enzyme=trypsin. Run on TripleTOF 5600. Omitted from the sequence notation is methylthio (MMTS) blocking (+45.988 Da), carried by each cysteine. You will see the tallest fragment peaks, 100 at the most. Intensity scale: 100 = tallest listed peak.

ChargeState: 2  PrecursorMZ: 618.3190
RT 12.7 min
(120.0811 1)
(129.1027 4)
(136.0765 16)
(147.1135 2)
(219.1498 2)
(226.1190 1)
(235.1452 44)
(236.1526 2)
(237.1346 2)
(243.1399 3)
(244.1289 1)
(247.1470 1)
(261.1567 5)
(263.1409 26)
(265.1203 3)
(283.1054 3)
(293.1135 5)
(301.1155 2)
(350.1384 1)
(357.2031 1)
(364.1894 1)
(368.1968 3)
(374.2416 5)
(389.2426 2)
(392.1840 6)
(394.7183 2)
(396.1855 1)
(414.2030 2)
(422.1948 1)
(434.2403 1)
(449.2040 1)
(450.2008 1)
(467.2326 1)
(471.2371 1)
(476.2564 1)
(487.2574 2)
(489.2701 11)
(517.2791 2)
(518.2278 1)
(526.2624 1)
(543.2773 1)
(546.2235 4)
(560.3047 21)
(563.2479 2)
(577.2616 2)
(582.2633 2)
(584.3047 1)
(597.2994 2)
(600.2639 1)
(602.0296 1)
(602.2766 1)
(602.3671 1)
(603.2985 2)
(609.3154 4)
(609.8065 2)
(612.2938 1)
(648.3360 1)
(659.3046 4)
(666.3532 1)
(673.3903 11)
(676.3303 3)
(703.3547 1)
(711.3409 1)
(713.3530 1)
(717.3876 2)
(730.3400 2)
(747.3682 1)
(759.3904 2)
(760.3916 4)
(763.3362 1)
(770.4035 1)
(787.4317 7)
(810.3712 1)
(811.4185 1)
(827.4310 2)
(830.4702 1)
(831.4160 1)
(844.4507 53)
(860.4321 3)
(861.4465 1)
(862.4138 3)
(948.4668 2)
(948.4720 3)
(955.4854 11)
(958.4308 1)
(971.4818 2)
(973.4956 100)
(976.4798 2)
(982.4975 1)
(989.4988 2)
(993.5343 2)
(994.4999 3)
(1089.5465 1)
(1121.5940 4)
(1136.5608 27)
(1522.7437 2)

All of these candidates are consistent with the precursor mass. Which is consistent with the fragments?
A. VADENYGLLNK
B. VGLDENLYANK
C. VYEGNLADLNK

Option C. b and y ions matched: 4 for A, 3 for B and 17 for C.

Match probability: 99%
Marked peaks: 129.10 = y1-H2O, 136.08 = immonium Y, 147.11 = y1, 235.15 = a2, 244.13 = y2-NH3, 261.16 = y2, 263.14 = b2, 265.12 = internal-YE-CO, 283.11 = internal-EGN-H2O, 293.11 = internal-YE, 301.12 = internal-EGN, 350.14 = internal-YEG, 364.19 = a3, 374.24 = y3, 392.18 = b3, 414.20 = internal-EGNL, 449.20 = b4, 487.26 = y9 2+, 489.27 = y4, 543.28 = y5-NH3, 546.22 = b5-NH3, 560.30 = y5, 563.25 = b5, 609.32 = p-H2O 2+, 609.81 = p-NH3 2+, 648.34 = a6, 659.30 = b6-NH3, 673.39 = y6, 676.33 = b6, 730.34 = b7-NH3, 747.37 = b7, 770.40 = y7-NH3, 787.43 = y7, 827.43 = y8-NH3, 844.45 = y8, 955.49 = y9-H2O, 973.50 = y9, 1136.56 = y10